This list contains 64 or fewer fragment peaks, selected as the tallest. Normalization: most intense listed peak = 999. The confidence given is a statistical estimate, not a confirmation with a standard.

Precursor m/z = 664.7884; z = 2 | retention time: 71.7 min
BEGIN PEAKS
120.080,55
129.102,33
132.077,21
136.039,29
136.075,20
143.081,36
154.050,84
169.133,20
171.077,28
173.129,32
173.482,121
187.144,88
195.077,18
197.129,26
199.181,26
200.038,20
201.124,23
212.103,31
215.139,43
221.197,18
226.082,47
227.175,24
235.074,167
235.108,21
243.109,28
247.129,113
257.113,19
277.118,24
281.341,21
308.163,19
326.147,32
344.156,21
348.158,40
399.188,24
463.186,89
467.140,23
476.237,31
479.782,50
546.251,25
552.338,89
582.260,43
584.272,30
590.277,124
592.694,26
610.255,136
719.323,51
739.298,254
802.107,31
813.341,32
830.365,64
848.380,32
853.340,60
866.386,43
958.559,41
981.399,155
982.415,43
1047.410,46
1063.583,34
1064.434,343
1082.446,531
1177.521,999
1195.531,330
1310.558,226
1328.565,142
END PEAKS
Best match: SM(ox)LDFENQTLD, probability 0.99
PTMs: oxidation on M2; Molecular formula: C55H85N13O23S; Calculated mass: 1327.5602 Da; Explained intensity: 74%; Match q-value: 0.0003; Species: Homo sapiens; Observed mass: 1327.562 Da
Peak annotations: 120.080 imm(F) | 171.077 b2-CH4SO | 187.144 int TL-CO | 197.129 int TL-H2O | 215.139 int TL | 235.074 b2 | 243.109 int NQ | 247.129 y2 | 277.118 int FE | 326.147 int NQT-H2O | 344.156 int NQT | 348.158 b3 | 399.188 b4-CH4SO | 463.186 b4 | 476.237 y4 | 582.260 a5 | 590.277 y5 | 610.255 b5 | 719.323 y6 | 739.298 b6 | 848.380 y7-H2O | 853.340 b7 | 866.386 y7 | 981.399 b8 | 1064.434 b9-H2O | 1082.446 b9 | 1177.521 b10-H2O | 1195.531 b10 | 1328.565 prec

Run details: The origin of the sample is Homo sapiens. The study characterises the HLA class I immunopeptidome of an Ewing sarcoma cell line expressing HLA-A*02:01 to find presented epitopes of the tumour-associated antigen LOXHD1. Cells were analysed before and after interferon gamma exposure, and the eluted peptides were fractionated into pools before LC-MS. Conditions of this sample: run type: fraction series; strain: SK-N-MC expressing HLA-A*02:01; material: cells; health: Ewing sarcoma; treatment: untreated; extract: HLA class I peptides (bb7.2 immunoprecipitation); fraction: 3. Protease treatment was omitted before the peptides were measured. Data were collected on Orbitrap Fusion.